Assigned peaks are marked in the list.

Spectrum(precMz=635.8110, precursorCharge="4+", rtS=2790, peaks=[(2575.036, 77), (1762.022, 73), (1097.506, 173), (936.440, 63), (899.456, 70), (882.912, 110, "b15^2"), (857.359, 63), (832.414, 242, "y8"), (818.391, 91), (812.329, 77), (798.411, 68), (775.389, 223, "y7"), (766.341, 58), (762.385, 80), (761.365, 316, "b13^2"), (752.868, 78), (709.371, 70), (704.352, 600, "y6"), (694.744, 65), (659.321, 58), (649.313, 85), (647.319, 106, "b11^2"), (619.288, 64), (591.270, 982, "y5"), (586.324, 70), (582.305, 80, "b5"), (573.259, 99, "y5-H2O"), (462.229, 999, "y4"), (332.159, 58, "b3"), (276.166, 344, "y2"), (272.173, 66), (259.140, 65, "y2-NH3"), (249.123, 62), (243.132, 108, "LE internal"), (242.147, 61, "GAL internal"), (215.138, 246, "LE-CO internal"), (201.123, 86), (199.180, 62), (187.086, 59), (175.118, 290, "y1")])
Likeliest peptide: YPALHKPENQDIDWGALEGETR as its M+1 isotope (90%)
Molecular formula: C112H167N31O37
Explained intensity: 74%
Bonds covered: 11 of 21
Protein's organism: Homo sapiens
Residues whose order the peaks leave open: Y1-A3, L4-H5, K6-D11, I12-D13, G19-E20

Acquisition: The sample was sourced from Homo sapiens. Experimental condition: material: urine; method: MStern blot, Q Exactive, 75 min gradient, DDA. Digest: trypsin. Peptide fragmentation: HCD.